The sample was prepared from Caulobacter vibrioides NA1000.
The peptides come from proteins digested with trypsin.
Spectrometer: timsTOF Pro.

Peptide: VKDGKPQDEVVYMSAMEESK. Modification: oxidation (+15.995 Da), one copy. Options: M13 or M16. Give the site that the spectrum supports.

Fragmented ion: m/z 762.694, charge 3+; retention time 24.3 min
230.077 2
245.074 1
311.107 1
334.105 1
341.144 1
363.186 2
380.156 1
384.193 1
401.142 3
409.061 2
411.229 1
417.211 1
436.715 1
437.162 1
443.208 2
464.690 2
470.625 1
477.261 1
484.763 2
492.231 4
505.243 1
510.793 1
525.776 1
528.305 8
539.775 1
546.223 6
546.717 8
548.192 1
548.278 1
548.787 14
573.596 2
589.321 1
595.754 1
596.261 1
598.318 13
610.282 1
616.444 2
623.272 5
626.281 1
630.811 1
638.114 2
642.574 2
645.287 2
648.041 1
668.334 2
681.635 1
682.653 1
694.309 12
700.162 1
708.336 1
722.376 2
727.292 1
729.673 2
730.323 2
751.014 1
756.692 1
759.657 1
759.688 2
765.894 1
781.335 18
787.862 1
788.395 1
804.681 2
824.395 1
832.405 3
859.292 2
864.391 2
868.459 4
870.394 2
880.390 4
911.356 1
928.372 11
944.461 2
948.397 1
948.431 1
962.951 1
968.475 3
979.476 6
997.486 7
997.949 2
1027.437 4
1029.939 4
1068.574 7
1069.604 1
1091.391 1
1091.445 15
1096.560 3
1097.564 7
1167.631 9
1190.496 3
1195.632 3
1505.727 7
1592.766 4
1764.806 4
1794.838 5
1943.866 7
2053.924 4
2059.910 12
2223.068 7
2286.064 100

The fragment evidence, y6 at 694.309, y7 at 781.335 and b13 at 1505.727, agrees with M13 but not with M16. So it is M13: VKDGKPQDEVVYM[+15.9949]SAMEESK.

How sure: 99%
Peak annotations:
- 245.074: internal DE
- 311.107: internal YM[+15.9949]
- 341.144: internal PQD
- 363.186: y3
- 464.690: y8²⁺
- 492.231: y4
- 528.305: b5
- 539.775: b10-H2O²⁺
- 546.223: y9²⁺
- 548.787: b10²⁺
- 589.321: b11-H2O²⁺
- 595.754: y10²⁺
- 596.261: y10²⁺ M+1
- 598.318: b11²⁺
- 623.272: y5
- 645.287: y11²⁺
- 694.309: y6
- 729.673: y19³⁺
- 756.692: precursor-H2O³⁺
- 781.335: y7
- 832.405: b15²⁺
- 868.459: b8
- 911.356: y8-NH3
- 928.372: y8
- 979.476: b9-H2O
- 997.486: b9
- 997.949: y18-CH4SO²⁺
- 1027.437: y9-CH4SO
- 1029.939: y18²⁺
- 1091.445: y9
- 1096.560: b10
- 1167.631: a11
- 1190.496: y10
- 1195.632: b11
- 1505.727: b13
- 1592.766: b14
- 1794.838: b16
- 1943.866: y17
- 2286.064: precursor